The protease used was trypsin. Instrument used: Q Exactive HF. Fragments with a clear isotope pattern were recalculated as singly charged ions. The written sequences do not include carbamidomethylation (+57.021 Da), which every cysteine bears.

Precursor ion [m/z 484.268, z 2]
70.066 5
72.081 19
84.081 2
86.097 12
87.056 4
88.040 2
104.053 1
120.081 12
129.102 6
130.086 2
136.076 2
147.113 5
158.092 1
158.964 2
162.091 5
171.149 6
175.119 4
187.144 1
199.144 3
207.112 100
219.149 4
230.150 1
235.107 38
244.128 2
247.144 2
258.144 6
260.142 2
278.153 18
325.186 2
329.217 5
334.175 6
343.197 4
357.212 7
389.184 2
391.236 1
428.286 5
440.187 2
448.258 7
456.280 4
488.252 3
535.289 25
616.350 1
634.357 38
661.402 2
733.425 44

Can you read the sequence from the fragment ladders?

Charge 2+ and m/z 484.268 put the neutral mass of the precursor at 966.521 Da.

The y series goes from the C-terminus, and its starting value is water plus a proton (19.018):
y1 147.113: +128.095 = K
y2 278.153: +131.040 = M
y3 391.236: +113.083 = L/I
y4 448.258: +57.022 = G
y5 535.289: +87.031 = S
y6 634.357: +99.068 = V
y7 733.425: +99.068 = V
From: last y ion; to: whole peptide (MH+); difference: 234.10 = possibly A + Y, or F + S, or H + P (order not shown)

b ladder, starting at 1.007 for a proton, read from the N-terminus:
b2 235.107: +234.100 = possibly A + Y, or F + S, or H + P (order not shown)
b3 334.175: +99.068 = V

The steps fix [gap 234.100]VVSGLMK, where a mass stands for residues that they leave open. Leu and Ile weigh the same, so both are written L.

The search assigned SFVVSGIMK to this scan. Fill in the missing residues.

SF accounts for the 234.100 gap (calc. 234.100).
Total: 966.521 Da calculated, 966.521 Da from the precursor.

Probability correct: 0.99
Assigned peaks:
- 207.112: a2
- 733.425: y7
- 235.107: b2
- 634.357: y6
- 535.289: y5
- 72.081: Imm-V
- 278.153: y2
- 86.097: Imm-L/I
- 120.081: Imm-F
- 357.212: VSGI internal
- 448.258: y4
- 129.102: y1-H2O
- 334.175: b3
- 171.149: VV-CO internal
- 258.144: SGI internal
- 147.113: y1
- 343.197: VVSG internal
- 219.149: FV-CO internal
- 199.144: VV internal
- 84.081: Imm-K-NH3
- 389.184: SGIM internal
- 244.128: VSG internal
- 130.086: y1-NH3
- 247.144: FV internal
- 260.142: y2-H2O
- 391.236: y3
- 104.053: Imm-M
- 616.350: y6-H2O